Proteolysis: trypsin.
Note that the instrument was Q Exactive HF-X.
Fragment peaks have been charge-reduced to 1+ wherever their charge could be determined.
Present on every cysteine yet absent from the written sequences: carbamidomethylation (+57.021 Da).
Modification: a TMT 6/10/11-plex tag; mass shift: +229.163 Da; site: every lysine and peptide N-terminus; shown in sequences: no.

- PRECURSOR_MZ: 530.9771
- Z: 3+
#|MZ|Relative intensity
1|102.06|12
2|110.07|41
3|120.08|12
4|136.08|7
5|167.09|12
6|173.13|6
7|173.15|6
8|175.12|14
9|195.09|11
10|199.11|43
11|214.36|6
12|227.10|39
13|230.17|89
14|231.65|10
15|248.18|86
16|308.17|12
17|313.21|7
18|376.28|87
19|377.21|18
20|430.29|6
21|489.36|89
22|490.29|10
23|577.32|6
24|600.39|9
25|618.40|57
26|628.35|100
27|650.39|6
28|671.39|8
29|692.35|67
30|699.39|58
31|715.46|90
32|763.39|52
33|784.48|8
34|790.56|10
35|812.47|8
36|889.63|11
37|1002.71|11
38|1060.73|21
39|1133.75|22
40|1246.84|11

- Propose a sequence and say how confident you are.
  M(ox)ISDAIPELK - 99%

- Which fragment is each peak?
  102.06 [imm. E] | 199.11 [internal PE-CO] | 227.10 [internal PE] | 230.17 [intact tag] | 376.28 [y1] | 377.21 [b1] | 489.36 [y2] | 490.29 [b2] | 577.32 [b3] | 600.39 [y3-H2O] | 618.40 [y3] | 628.35 [b4-CH4SO] | 692.35 [b4] | 699.39 [b5-CH4SO] | 715.46 [y4] | 763.39 [b5] | 812.47 [b6-CH4SO]

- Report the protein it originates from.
  Malate dehydrogenase, mitochondrial (MDH2, P40926), residues 315 to 324.

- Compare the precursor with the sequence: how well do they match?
  The error is -0.6 ppm relative to the theoretical m/z of 530.9774.